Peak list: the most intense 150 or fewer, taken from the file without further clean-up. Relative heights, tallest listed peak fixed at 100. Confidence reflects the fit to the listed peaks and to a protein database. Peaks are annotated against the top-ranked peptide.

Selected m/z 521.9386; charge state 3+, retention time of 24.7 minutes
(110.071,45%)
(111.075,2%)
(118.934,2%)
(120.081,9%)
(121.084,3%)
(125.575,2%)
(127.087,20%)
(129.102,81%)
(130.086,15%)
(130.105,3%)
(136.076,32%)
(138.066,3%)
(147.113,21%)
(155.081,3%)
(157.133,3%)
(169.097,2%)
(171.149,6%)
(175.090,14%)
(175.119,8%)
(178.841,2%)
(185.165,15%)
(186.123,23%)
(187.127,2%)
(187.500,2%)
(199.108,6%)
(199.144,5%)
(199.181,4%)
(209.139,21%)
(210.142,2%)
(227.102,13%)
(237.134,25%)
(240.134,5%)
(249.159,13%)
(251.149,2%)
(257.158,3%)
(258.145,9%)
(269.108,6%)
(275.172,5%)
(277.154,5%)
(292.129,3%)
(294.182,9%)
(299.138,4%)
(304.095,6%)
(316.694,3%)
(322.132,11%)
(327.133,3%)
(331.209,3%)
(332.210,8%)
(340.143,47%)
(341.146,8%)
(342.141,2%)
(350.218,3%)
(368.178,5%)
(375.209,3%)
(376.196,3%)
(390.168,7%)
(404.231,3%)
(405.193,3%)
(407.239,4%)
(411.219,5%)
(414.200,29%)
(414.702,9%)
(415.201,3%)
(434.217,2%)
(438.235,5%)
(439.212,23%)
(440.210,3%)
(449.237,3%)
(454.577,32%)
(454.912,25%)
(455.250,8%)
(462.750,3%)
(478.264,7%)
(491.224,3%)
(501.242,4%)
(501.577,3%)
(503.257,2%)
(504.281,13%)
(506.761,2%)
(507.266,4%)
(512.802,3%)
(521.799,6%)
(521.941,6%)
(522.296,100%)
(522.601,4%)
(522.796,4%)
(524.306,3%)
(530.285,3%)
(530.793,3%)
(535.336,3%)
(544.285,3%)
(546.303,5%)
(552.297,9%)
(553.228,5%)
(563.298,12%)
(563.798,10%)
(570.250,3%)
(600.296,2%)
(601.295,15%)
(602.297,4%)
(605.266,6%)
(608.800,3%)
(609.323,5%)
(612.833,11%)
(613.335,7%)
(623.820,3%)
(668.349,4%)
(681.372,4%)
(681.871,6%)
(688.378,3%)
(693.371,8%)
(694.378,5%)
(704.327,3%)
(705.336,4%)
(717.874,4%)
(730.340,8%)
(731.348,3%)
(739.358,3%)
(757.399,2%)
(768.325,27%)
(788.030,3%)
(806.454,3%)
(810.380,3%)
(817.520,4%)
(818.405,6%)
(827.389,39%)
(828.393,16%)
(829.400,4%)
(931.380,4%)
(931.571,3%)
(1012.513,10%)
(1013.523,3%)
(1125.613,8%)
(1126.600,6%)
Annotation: 110.071 [imm(H)], 111.075 [imm(H) 13C], 129.102 [y1-H2O], 130.086 [y1-NH3], 130.105 [y1-H2O 13C], 136.076 [imm(Y)], 147.113 [y1], 175.090 [a2], 186.123 [GK internal], 187.127 [GK internal 13C], 199.108 [PE-CO internal], 209.139 [HV-CO internal], 210.142 [HV-CO internal 13C], 227.102 [PE internal], 237.134 [HV internal], 257.158 [y2-H2O], 258.145 [y2-NH3], 269.108 [MH internal], 275.172 [y2], 292.129 [YQ internal], 299.138 [YY-CO internal], 322.132 [b3-H2O], 327.133 [YY internal], 340.143 [b3], 341.146 [b3 13C], 350.218 [HVI internal], 368.178 [MHV internal], 390.168 [PEY internal], 405.193 [y6-H2O++], 407.239 [HVIG internal], 411.219 [a4], 414.200 [y6++], 414.702 [y6++ 13C], 415.201 [y6++ 13C2], 438.235 [y3], 439.212 [b4], 454.577 [y11+++], 454.912 [y11+++ 13C], 455.250 [y11+++ 13C2], 506.761 [y8++], 521.941 [parent+++], 552.297 [b5], 553.228 [PEYY internal], 563.298 [y9++], 563.798 [y9++ 13C], 601.295 [y4], 602.297 [y4 13C], 609.323 [b6], 612.833 [y10++], 613.335 [y10++ 13C], 681.372 [y11++], 681.871 [y11++ 13C], 730.340 [y5], 731.348 [y5 13C], 810.380 [y6-NH3], 827.389 [y6], 828.393 [y6 13C], 829.400 [y6 13C2], 1012.513 [y8], 1013.523 [y8 13C], 1125.613 [y9]
Peptide call: AMHVIGKPEYYQK (secure, 99%)
Mods: none; Monoisotopic mass: 1562.7915 Da; Error: +1.6 ppm; Explained intensity: 63%; Bonds covered: 11 of 12; Source protein: Kynurenine 3-monooxygenase (kmo, A0ABU7IX67); Location: 82-94; Measured neutral mass: 1562.794 Da; Order taken from the database: A1-M2

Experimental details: The sample derives from Maribacter sp. MAR_2009_72. Protease used: trypsin. Instrument: Q Exactive HF; fragmentation: HCD.